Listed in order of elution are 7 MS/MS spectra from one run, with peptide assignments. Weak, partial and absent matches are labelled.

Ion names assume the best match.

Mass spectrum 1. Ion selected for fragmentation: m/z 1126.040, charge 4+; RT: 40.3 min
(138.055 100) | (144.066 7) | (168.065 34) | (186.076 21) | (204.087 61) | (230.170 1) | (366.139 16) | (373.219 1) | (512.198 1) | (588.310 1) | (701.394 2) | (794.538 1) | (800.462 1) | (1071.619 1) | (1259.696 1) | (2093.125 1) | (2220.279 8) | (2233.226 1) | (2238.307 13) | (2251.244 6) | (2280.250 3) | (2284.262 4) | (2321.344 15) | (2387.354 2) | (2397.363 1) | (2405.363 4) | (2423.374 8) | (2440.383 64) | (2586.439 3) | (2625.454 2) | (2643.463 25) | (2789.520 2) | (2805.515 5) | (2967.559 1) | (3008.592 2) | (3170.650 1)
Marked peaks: -
Sequence: unknown

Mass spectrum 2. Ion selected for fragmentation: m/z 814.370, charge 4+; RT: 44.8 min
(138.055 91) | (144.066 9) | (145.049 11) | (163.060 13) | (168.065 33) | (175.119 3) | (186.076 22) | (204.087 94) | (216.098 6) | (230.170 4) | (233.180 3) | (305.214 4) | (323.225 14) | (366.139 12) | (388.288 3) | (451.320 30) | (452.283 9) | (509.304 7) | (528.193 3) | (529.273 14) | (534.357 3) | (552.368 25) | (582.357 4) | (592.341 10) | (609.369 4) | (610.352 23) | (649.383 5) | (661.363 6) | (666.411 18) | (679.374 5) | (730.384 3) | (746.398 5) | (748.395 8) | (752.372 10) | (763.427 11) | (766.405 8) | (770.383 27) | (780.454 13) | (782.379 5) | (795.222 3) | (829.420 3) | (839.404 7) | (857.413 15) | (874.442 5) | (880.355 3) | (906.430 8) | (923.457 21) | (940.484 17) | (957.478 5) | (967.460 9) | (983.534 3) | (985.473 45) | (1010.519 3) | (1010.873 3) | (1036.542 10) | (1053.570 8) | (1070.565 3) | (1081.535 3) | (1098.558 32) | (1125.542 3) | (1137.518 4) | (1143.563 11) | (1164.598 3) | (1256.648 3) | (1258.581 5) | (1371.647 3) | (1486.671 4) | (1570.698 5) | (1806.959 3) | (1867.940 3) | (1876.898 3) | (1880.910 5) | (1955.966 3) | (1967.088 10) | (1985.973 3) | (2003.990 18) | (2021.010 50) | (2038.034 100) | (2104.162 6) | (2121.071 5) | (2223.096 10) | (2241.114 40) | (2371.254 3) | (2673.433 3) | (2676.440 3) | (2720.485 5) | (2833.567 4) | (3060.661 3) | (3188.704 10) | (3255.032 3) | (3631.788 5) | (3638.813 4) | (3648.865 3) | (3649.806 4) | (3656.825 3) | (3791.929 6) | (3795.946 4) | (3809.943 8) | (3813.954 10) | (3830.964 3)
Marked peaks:
* 138.055 = HexNAc fragment oxonium
* 144.066 = HexNAc fragment oxonium
* 168.065 = HexNAc-2H2O oxonium
* 186.076 = HexNAc-H2O oxonium
* 204.087 = HexNAc oxonium
* 216.098 = internal SQ
* 305.214 = intact tag
* 366.139 = HexHexNAc oxonium
* 451.320 = y1
* 452.283 = b1
* 509.304 = b2
* 528.193 = Hex2HexNAc oxonium
* 534.357 = y2-H2O
* 552.368 = y2
* 582.357 = a3
* 592.341 = b3-H2O
* 610.352 = b3
* 649.383 = y3-NH3
* 666.411 = y3
* 752.372 = b4-H2O
* 763.427 = y4-NH3
* 770.383 = b4
* 780.454 = y4
* 829.420 = a5
* 839.404 = b5-H2O
* 857.413 = b5
* 923.457 = y5-NH3
* 940.484 = y5
* 957.478 = a6
* 967.460 = b6-H2O
* 985.473 = b6
* 1036.542 = y6-NH3
* 1053.570 = y6
* 1070.565 = a7
* 1081.535 = b7-NH3
* 1098.558 = b7
* 1164.598 = y7-NH3
* 1258.581 = b8
* 1486.671 = b10
* 1570.698 = b11-NH3
* 2038.034 = Y0
* 2241.114 = Y1
Sequence: (+304.21)-FGTC(+57.02)SQLC(+57.02)N(+1216.42)NTK(+304.21) - 90%
Calculated monoisotopic mass: 3253.4497 Da

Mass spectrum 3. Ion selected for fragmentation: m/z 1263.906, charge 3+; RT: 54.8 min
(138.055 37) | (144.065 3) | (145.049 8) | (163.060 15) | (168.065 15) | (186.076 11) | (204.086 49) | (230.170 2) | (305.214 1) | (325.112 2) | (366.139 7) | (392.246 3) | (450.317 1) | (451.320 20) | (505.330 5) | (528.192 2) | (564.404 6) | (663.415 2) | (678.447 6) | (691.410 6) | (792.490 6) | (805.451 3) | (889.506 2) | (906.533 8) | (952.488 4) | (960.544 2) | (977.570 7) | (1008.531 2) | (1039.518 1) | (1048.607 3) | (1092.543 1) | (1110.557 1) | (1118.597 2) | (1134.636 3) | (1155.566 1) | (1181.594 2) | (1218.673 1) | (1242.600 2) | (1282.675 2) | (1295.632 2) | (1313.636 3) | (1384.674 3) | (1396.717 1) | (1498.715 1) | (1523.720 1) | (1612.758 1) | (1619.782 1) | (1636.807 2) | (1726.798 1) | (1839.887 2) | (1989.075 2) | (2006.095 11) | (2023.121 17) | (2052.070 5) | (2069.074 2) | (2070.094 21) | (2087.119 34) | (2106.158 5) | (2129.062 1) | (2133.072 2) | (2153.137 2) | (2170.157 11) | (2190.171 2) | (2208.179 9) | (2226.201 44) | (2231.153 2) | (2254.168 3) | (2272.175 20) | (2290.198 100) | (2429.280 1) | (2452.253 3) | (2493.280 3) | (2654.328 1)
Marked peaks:
* 138.055 = HexNAc fragment oxonium
* 144.065 = HexNAc fragment oxonium
* 168.065 = HexNAc-2H2O oxonium
* 186.076 = HexNAc-H2O oxonium
* 204.086 = HexNAc oxonium
* 305.214 = intact tag
* 366.139 = HexHexNAc oxonium
* 392.246 = b1
* 451.320 = y1
* 505.330 = b2
* 528.192 = Hex2HexNAc oxonium
* 564.404 = y2
* 663.415 = a3
* 678.447 = y3
* 691.410 = b3
* 792.490 = y4
* 805.451 = b4
* 889.506 = y5-NH3
* 906.533 = y5
* 952.488 = b5
* 960.544 = y6-NH3
* 977.570 = y6
* 1039.518 = b6
* 1048.607 = y7
* 1092.543 = b7-H2O
* 1110.557 = b7
* 1181.594 = b8
* 1218.673 = y9-CH4SO
* 1282.675 = y9
* 1295.632 = b9
* 1396.717 = y10
* 1523.720 = b11
* 1619.782 = b12-NH3
* 1636.807 = b12
* 2087.119 = Y0
* 2290.198 = Y1
* 2493.280 = Y2
Sequence: (+304.21)-SLWN(+1702.58)M(+15.99)SAANNNIK(+304.21) - 90%
Calculated monoisotopic mass: 3788.6940 Da

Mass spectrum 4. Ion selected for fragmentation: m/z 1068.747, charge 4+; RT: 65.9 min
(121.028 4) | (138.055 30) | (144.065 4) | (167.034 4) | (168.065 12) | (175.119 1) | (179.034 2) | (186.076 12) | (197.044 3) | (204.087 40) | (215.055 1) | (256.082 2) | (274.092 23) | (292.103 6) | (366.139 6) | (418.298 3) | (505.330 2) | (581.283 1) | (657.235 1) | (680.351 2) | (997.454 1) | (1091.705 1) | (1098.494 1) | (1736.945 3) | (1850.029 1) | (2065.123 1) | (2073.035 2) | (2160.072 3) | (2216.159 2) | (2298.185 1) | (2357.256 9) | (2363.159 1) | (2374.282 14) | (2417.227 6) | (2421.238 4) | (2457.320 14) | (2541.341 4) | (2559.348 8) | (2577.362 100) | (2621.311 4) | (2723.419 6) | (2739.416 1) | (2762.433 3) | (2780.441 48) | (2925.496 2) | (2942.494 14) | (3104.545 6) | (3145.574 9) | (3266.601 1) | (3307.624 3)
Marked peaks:
* 138.055 = HexNAc fragment oxonium
* 144.065 = HexNAc fragment oxonium
* 168.065 = HexNAc-2H2O oxonium
* 175.119 = y1
* 186.076 = HexNAc-H2O oxonium
* 204.087 = HexNAc oxonium
* 274.092 = NeuAc-H2O oxonium
* 292.103 = NeuAc oxonium
* 366.139 = HexHexNAc oxonium
* 418.298 = b1
* 505.330 = b2
* 581.283 = y4
* 657.235 = HexHexNAcNeuAc oxonium
* 680.351 = y5
* 997.454 = y8
* 1091.705 = b5
* 1098.494 = y9
* 2374.282 = Y0
* 2577.362 = Y1
* 2723.419 = Y1+Fuc
* 2780.441 = Y2
* 2942.494 = Y3
* 3104.545 = Y4
* 3266.601 = Y5
Sequence: (+304.21)-ISPGK(+304.21)N(+1897.68)ATGMEVGWYR - 90%
Calculated monoisotopic mass: 4270.9581 Da

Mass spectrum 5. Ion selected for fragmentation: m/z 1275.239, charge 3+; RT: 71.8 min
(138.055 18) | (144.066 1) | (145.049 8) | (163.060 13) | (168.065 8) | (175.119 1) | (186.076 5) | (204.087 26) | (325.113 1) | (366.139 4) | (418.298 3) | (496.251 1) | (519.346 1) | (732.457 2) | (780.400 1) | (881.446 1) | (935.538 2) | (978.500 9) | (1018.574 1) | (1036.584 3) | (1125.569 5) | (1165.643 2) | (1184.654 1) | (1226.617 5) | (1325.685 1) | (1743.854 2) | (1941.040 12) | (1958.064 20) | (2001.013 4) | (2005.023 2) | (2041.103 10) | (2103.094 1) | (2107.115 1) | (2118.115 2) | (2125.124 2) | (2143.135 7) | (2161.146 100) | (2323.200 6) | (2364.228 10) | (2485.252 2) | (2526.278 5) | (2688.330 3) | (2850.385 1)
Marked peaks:
* 138.055 = HexNAc fragment oxonium
* 144.066 = HexNAc fragment oxonium
* 168.065 = HexNAc-2H2O oxonium
* 175.119 = y1
* 186.076 = HexNAc-H2O oxonium
* 204.087 = HexNAc oxonium
* 366.139 = HexHexNAc oxonium
* 418.298 = b1
* 496.251 = y4
* 519.346 = b2
* 732.457 = b4
* 780.400 = y7
* 881.446 = y8
* 978.500 = y9
* 1125.569 = y10
* 1226.617 = y11
* 1325.685 = y12
* 1958.064 = Y0
* 2161.146 = Y1
* 2364.228 = Y2
* 2526.278 = Y3
* 2688.330 = Y4
* 2850.385 = Y5
Sequence: (+304.21)-LTN(+1864.63)VTFPTGQVSSFR as its M+1 isotope - 90%
Calculated monoisotopic mass: 3821.6935 Da

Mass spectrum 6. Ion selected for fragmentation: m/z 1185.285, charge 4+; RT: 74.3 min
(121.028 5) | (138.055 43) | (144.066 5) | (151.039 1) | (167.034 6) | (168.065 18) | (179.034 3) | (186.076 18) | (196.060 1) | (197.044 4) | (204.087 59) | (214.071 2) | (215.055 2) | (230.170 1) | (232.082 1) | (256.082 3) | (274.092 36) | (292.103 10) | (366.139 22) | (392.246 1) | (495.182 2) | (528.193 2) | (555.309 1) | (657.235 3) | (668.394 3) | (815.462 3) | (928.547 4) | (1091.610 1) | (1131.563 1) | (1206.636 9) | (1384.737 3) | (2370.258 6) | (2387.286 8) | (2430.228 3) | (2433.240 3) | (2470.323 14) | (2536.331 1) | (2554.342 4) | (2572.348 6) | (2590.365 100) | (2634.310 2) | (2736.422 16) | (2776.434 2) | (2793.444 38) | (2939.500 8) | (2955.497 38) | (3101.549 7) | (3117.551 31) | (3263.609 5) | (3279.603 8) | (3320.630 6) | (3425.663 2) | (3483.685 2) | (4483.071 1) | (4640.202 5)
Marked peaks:
* 138.055 = HexNAc fragment oxonium
* 144.066 = HexNAc fragment oxonium
* 168.065 = HexNAc-2H2O oxonium
* 186.076 = HexNAc-H2O oxonium
* 204.087 = HexNAc oxonium
* 274.092 = NeuAc-H2O oxonium
* 292.103 = NeuAc oxonium
* 366.139 = HexHexNAc oxonium
* 392.246 = b1
* 528.193 = Hex2HexNAc oxonium
* 555.309 = b2
* 657.235 = HexHexNAcNeuAc oxonium
* 668.394 = b3
* 815.462 = b4
* 928.547 = b5
* 1091.610 = b6
* 1206.636 = b7
* 2387.286 = Y0
* 2590.365 = Y1
* 2736.422 = Y1+Fuc
* 2793.444 = Y2
* 2939.500 = Y2+Fuc
* 2955.497 = Y3
* 3117.551 = Y4
* 3279.603 = Y5
Sequence: (+304.21)-SYIFIYDGNK(+304.21)N(+2350.83)STTR - 90%
Calculated monoisotopic mass: 4737.1082 Da

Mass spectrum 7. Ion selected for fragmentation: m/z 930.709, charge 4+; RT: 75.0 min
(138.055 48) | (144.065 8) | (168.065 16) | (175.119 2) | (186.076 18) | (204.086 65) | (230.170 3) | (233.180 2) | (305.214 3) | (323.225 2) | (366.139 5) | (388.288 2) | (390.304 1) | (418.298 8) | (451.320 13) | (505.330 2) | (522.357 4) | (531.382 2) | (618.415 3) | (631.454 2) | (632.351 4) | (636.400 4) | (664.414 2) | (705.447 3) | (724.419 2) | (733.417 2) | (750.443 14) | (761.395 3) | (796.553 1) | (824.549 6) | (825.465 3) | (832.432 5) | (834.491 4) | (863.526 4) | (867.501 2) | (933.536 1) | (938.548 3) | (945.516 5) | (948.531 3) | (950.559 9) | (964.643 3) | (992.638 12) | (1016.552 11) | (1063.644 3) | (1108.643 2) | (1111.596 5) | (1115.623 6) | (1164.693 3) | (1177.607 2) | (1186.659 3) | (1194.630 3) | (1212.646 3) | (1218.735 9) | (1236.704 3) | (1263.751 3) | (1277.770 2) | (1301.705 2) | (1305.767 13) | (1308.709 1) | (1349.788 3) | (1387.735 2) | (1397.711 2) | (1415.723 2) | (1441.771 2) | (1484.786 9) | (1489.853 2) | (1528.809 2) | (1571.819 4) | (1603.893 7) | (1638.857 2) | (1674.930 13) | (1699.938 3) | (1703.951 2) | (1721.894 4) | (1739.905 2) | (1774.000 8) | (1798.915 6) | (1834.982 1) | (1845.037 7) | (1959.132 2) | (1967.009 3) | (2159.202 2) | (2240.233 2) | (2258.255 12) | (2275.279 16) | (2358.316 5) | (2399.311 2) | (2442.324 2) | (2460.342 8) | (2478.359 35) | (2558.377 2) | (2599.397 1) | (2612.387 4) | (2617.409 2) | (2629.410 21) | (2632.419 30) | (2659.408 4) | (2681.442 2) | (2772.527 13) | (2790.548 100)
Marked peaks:
* 138.055 = HexNAc fragment oxonium
* 144.065 = HexNAc fragment oxonium
* 168.065 = HexNAc-2H2O oxonium
* 186.076 = HexNAc-H2O oxonium
* 204.086 = HexNAc oxonium
* 305.214 = intact tag
* 366.139 = HexHexNAc oxonium
* 390.304 = a1
* 418.298 = b1
* 451.320 = y1
* 505.330 = b2
* 522.357 = y2
* 618.415 = b3
* 636.400 = y3
* 705.447 = b4
* 733.417 = y4-NH3
* 750.443 = y4
* 834.491 = b5
* 863.526 = y5
* 933.536 = y6-NH3
* 948.531 = b6
* 950.559 = y6
* 1063.644 = y7
* 1111.596 = b7
* 1164.693 = y8
* 1194.630 = b8-H2O
* 1212.646 = b8
* 1308.709 = b9-NH3
* 2275.279 = Y0
* 2478.359 = Y1
* 2681.442 = Y2
Sequence: (+304.21)-LSLSENYTLSINNAK(+304.21) plus an N-glycan near 1445 Da; its composition is open - 90%

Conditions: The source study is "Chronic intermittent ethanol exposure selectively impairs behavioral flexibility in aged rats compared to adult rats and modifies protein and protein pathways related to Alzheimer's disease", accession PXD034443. Taxonomy: Rattus norvegicus. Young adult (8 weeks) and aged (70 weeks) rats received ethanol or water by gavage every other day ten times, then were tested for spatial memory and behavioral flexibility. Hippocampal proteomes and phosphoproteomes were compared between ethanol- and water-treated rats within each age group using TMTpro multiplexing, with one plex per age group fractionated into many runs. The sample: material: hippocampus; time: aged (70 weeks old at start); tmt mix: ethanol gavage and water gavage rats; fraction: 8. Proteins were cut into peptides with trypsin. The mass spectrometer was Q Exactive HF.